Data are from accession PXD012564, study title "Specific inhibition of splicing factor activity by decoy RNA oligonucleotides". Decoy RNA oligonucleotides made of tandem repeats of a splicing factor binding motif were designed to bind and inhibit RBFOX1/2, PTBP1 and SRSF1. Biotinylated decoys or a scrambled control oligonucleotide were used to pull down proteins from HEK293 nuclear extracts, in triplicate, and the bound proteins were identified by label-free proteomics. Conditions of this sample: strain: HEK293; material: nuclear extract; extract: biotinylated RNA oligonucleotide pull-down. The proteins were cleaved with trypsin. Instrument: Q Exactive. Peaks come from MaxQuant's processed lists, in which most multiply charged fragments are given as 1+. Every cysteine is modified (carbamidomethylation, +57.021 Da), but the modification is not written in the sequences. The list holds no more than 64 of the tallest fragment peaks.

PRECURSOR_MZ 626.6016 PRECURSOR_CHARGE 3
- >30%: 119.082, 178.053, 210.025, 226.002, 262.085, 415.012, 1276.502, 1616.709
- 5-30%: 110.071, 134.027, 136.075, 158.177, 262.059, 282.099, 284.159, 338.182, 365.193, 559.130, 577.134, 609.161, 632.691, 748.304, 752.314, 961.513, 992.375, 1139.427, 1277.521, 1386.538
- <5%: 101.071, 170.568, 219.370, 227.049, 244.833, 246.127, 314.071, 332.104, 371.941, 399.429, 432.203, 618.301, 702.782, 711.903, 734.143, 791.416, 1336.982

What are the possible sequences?
- TCIVQHFEDSNDCPR [0.99]

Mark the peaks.
ion	m/z
imm(Q)	101.071
imm(H)	110.071
b2	262.085
internal VQH	365.193
y3	432.203
y11 2+	702.782
y6	748.304
y12 2+	752.314
y8	992.375
y9	1139.427
y10	1276.502
y11-H2O	1386.538
y13	1616.709